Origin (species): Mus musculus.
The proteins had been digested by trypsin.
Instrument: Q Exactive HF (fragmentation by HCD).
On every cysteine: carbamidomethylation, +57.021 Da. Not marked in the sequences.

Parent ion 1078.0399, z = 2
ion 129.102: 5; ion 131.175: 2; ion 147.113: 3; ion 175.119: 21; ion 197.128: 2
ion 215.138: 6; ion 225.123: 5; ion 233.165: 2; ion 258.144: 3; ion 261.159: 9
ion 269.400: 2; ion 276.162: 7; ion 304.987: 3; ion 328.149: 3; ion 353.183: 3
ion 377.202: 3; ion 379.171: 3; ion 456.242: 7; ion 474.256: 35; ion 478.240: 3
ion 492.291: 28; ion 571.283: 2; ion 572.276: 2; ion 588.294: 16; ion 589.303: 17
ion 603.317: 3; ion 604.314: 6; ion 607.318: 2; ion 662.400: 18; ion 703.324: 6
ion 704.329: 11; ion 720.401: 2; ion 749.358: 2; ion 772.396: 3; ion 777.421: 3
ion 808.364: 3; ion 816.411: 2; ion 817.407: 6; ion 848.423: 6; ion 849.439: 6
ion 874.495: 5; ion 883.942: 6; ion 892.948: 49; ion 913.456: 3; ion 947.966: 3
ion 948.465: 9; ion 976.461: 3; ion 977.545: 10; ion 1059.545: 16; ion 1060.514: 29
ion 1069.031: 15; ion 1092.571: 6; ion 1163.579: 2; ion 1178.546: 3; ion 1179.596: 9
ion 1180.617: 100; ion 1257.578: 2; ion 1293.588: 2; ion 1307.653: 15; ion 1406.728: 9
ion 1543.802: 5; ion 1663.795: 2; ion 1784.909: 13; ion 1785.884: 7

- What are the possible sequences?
    ELQPGSHVQSDKEIDAFVR (prob. 99%)

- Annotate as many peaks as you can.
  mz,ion
175.119,y1
215.138,a2
225.123,b2-H2O
258.144,KE internal
353.183,b3-H2O
379.171,PGSH internal
478.240,PGSHV internal
492.291,y4
589.303,y5-H2O
607.318,y5
720.401,y6
749.358,b7
772.396,y13++
848.423,b8
849.439,y7
883.942,y16-H2O++
892.948,y16++
947.966,y17-H2O++
948.465,y17-NH3++
977.545,y8
1069.031,precursor-H2O++
1092.571,y9
1178.546,b11
1179.596,y10
1307.653,y11
1406.728,y12
1543.802,y13
1663.795,b15
1784.909,y16

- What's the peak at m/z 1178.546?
  The ion observed at m/z 1178.546 is b11. It represents the first 11 residues (ELQPGSHVQSD), charge 1+.

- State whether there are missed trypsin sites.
  The missed-cleavage count is 1, with no cut after K12.

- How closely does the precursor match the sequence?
  The theoretical value, m/z 1078.0425, yields a relative error of -2.5 ppm.